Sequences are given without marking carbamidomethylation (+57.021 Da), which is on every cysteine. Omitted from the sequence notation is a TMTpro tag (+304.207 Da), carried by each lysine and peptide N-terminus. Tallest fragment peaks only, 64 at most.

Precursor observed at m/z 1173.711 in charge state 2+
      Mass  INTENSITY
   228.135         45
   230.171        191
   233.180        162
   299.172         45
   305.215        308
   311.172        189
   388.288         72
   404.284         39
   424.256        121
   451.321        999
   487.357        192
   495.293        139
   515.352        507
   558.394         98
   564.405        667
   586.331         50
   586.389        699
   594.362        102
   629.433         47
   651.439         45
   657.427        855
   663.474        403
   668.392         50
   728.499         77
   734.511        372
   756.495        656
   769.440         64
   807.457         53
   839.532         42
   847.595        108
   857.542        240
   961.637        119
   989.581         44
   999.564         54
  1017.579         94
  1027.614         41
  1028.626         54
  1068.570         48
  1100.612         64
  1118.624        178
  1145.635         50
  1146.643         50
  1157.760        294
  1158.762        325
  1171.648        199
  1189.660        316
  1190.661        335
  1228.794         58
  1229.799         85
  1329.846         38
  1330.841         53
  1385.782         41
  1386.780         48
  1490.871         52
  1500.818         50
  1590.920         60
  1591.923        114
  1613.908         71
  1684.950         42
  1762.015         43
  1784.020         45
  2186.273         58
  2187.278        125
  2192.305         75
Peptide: PLAAVTCTAPVNIAVIK, 0.99
Modified residues: only the fixed ones
Chemical formula: C94[13C]14H186N22[15N]4O28S
Calculated mass: 2345.4002 Da
Bonds covered: 14 of 16
Protein match: Diphosphomevalonate decarboxylase (MVD, P53602)
Taxon: Homo sapiens
Neutral mass: 2345.407 Da
Stretches of unproven order: P1-L2, P10-V11
Fragment ions: {"y1+": 451.321, "y2+": 564.405, "y3+": 663.474, "y4+": 734.511, "y5+": 847.595, "y6+": 961.637, "y8+": 1157.760, "y9+": 1228.794, "y10+": 1329.846, "y12+": 1590.920, "b2+": 515.352, "b3+": 586.389, "b4+": 657.427, "b5+": 756.495, "b6+": 857.542, "b7+": 1017.579, "b8+": 1118.624, "b9+": 1189.660, "b11+": 1385.782, "b6-H2O+": 839.532, "b7-H2O+": 999.564, "b8-H2O+": 1100.612, "b9-H2O+": 1171.648, "a2+": 487.357, "a3+": 558.394, "a4+": 629.433, "a5+": 728.499, "a7+": 989.581, "int NI": 228.135, "int NIA": 299.172, "int PVN": 311.172, "int PVNI": 424.256, "int PVNIA": 495.293, "int PVNIAV": 594.362, "whole tag": 305.215, "y8+ 13C": 1158.762, "b9+ 13C": 1190.661, "y9+ 13C": 1229.799, "y10+ 13C": 1330.841, "b11+ 13C": 1386.780, "y12+ 13C": 1591.923}

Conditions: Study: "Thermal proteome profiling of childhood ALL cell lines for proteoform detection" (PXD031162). The sample comes from Homo sapiens. The sample: material: cells; health: childhood B cell precursor acute lymphoblastic leukemia; extract: soluble protein after heat treatment; fraction: 56. Protein cleavage by trypsin. Recorded with HCD fragmentation (instrument: Q Exactive HF).